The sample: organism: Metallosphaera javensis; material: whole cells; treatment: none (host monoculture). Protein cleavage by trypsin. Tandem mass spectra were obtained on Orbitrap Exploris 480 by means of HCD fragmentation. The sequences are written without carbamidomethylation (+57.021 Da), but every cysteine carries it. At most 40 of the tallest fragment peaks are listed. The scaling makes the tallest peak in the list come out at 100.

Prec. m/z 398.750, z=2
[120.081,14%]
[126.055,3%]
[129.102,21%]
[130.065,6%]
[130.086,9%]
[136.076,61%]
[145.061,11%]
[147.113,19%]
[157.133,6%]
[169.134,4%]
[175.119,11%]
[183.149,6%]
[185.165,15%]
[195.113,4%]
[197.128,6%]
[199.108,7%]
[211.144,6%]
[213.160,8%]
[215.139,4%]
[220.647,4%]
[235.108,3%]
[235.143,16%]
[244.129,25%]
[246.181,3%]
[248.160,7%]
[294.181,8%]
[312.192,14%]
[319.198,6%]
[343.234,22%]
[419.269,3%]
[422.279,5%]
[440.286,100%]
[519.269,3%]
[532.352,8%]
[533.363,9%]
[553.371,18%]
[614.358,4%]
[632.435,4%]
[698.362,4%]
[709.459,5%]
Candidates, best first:
  SGVIPPVK (confidence 0.99)
Mods: none | Theoretical neutral mass: 795.4854 Da | Matched intensity: 61% | Cleavages seen: 7 of 7 | Precursor neutral mass: 795.485 Da
Peak assignments: y(1) +K at 147.11 | y(2) +V at 246.18 | y(3) +P at 343.23 | y(4) +P at 440.29 | y(4)^2+ at 220.65 | y(5) +I at 553.37 | y(7) +GV at 709.46 | b(2) +SG at 145.06 | b(3) +V at 244.13 | y(1)-H2O at 129.10 | y(1)-NH3 at 130.09 | y(4)-H2O at 422.28 | int(PV-CO) at 169.13 | int(IP-CO) at 183.15 | int(VI-CO) at 185.17 | int(PP) at 195.11 | int(PV) at 197.13 | int(IP) at 211.14 | int(VI) at 213.16 | int(PPV) at 294.18